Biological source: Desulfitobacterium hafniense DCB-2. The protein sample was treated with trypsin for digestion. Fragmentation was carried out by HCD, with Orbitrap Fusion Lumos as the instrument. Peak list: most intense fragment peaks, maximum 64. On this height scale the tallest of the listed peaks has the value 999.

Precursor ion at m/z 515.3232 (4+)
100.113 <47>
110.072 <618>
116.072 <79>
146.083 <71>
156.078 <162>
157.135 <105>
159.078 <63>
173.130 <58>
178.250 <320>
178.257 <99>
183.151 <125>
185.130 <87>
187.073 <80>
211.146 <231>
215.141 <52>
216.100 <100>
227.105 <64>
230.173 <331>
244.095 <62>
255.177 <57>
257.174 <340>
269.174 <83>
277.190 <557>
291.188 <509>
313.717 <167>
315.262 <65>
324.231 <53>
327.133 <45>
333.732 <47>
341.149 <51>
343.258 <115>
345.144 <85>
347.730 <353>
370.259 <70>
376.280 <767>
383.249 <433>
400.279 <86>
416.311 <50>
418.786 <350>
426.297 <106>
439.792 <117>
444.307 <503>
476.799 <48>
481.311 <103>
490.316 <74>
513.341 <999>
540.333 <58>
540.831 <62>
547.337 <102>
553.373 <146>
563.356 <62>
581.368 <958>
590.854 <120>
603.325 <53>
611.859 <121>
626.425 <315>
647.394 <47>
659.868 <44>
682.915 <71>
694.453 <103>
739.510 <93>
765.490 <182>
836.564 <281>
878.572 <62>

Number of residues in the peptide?
Number of residues: 15.

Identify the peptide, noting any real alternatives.
(tmt)-LTHLALTGGEPLLHK(tmt) - high, 99%

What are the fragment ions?
* 513.34 = y2
* 581.37 = b3
* 376.28 = y1
* 110.07 = imm(H)
* 291.19 = b3++
* 444.31 = b2
* 383.25 = b5++
* 347.73 = b4++
* 418.79 = y5++
* 257.17 = y2++
* 230.17 = whole tag
* 626.43 = y3
* 836.56 = y5
* 211.15 = internal-PL
* 765.49 = b5
* 313.72 = y3++
* 553.37 = a3
* 183.15 = internal-PL-CO
* 611.86 = b10++
* 590.85 = y9++
* 439.79 = b6++
* 343.26 = b1
* 426.30 = b2-H2O
* 157.14 = internal-LA-CO
* 481.31 = b7-H2O++
* 694.45 = b4
* 547.34 = b9++
* 216.10 = internal-TGG
* 739.51 = y4
* 185.13 = internal-LA
* 345.14 = internal-TGGE
* 187.07 = internal-GE
* 490.32 = b7++
* 682.92 = y11++
* 370.26 = y4++
* 315.26 = a1
* 227.11 = internal-EP
* 159.08 = internal-TG
* 878.57 = b6
* 563.36 = b3-H2O
* 540.83 = y8++ isotope
* 244.10 = internal-GGE
* 540.33 = y8++
* 324.23 = internal-PLL
* 215.14 = internal-LT
* 341.15 = internal-GGEP
* 416.31 = a2
* 647.39 = y10++

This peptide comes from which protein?
Radical SAM domain protein (Dhaf_2925, B8FYM5), residues 138 to 152.